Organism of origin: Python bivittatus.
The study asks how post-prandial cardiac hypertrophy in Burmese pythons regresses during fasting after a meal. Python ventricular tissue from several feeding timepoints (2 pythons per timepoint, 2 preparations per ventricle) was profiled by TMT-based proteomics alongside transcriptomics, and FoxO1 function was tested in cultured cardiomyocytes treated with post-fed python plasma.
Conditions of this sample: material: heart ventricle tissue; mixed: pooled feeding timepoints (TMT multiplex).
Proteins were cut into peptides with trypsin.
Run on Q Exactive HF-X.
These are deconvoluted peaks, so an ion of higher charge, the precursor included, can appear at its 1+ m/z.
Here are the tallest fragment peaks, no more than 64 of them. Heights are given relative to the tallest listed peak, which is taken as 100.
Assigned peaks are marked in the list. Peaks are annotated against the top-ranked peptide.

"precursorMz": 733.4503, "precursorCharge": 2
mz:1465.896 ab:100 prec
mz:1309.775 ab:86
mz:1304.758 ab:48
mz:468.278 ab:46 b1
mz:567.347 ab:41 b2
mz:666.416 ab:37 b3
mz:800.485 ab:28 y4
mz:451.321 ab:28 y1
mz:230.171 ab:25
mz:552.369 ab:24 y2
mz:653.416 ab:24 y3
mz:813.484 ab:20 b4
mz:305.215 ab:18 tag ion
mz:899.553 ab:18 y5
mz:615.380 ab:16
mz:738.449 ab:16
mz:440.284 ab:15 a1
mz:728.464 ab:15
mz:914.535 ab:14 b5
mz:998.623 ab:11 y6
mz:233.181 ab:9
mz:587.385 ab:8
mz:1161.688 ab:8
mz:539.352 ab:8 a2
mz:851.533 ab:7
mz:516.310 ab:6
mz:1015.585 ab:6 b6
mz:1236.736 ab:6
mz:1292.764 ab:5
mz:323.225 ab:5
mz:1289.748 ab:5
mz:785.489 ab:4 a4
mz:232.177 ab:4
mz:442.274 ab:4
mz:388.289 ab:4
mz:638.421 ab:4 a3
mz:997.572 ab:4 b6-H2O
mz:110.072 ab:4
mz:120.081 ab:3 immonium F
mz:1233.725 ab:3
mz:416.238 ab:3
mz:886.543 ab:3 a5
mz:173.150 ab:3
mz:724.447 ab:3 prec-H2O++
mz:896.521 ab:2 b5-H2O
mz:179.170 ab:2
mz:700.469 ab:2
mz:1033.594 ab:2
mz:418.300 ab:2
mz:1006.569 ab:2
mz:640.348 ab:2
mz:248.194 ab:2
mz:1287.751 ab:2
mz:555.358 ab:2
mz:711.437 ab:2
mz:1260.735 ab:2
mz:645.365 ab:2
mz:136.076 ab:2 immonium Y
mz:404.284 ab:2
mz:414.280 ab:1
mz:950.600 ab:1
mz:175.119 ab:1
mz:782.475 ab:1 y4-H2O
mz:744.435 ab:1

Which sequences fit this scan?
[TMTpro]-YVVFTTK[TMTpro] - high

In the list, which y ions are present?
y1, y2, y3, y4, y5 and y6.